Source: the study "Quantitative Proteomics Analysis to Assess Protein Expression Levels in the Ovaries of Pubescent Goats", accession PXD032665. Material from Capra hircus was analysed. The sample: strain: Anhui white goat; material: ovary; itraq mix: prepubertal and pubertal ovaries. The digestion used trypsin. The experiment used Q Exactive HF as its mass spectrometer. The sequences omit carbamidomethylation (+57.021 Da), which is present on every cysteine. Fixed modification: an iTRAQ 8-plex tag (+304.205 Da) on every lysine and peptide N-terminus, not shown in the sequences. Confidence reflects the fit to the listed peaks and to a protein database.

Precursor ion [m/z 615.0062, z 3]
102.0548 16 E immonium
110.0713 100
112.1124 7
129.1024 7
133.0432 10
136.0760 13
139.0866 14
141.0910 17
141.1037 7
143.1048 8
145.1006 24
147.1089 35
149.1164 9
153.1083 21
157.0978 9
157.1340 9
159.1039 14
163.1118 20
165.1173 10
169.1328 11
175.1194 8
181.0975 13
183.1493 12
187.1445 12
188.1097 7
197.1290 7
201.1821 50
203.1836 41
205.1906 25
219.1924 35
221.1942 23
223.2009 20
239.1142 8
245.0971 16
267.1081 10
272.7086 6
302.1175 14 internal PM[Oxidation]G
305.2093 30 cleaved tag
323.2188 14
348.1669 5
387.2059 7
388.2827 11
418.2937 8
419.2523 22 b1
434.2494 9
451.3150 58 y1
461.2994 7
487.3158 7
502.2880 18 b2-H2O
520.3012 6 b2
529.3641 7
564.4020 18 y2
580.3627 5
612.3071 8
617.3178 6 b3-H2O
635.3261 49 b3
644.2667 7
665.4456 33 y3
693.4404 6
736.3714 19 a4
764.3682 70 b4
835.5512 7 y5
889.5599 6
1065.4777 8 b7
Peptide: NTDEPM[Oxidation]GITLK
Match confidence: very strong, 99%
Next best: none in contention
Modified residues: oxidation on M6; Formula: C65[13C]14H135N19[15N]2O26S; Calculated monoisotopic mass: 1842.0018 Da; Share of listed intensity explained: 33%; Protein match: Peripheral plasma membrane protein CASK (CASK, A0A452EQX2); Residues: 496-506; Observed mass: 1841.997 Da; Order not fixed by the main ion series: P5-M6